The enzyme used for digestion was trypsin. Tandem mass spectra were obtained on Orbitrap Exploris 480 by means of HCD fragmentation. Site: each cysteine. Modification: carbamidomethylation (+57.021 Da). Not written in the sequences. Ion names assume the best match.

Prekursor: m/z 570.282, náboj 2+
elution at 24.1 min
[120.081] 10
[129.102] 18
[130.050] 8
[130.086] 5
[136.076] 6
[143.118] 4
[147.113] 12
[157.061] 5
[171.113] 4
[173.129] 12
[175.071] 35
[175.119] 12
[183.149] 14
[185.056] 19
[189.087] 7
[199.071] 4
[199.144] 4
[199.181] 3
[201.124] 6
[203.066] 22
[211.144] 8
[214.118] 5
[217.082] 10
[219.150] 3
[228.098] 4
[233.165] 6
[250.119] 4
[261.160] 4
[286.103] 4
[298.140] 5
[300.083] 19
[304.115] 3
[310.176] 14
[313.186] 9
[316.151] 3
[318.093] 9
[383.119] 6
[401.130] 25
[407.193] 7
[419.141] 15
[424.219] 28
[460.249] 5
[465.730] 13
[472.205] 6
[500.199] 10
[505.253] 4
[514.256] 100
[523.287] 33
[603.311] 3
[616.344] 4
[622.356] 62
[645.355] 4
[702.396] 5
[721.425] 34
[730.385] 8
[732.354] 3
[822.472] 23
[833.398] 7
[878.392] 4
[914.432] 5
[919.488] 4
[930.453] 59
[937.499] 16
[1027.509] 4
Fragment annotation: y1 +K 147.113, y2 +Y 310.176, y3 +N 424.219, y4 +V 523.287, y5 +V 622.356, y6 +V 721.425, y7 +T 822.472, y8 +D 937.499, b2 +DS 203.066, b3 +D 318.093, b4 +T 419.141, y1-H2O 129.102, y1-NH3 130.086, y3-NH3 407.193, y8-H2O 919.488, y8-H2O^2+ 460.249, b2-H2O 185.056, b3-H2O 300.083, b4-H2O 401.130, b5-H2O 500.199, a2 175.071, int(TV-CO) 173.129, int(DT-CO) 189.087, int(DT-H2O) 199.071, int(VV) 199.144, int(TV) 201.124, int(VN) 214.118, int(DT) 217.082, int(SDT-H2O) 286.103, int(DTV-H2O) 298.140, int(SDT) 304.115, int(VVN) 313.186, int(DTV) 316.151, immonium Y 136.076
Assignment: DSDTVVVNYK
Posterior probability: 0.99
Modified residues: none | Calculated monoisotopic mass: 1138.5506 Da | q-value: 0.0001 | Precursor neutral mass: 1138.549 Da | Residues the ladder does not order: D1-S2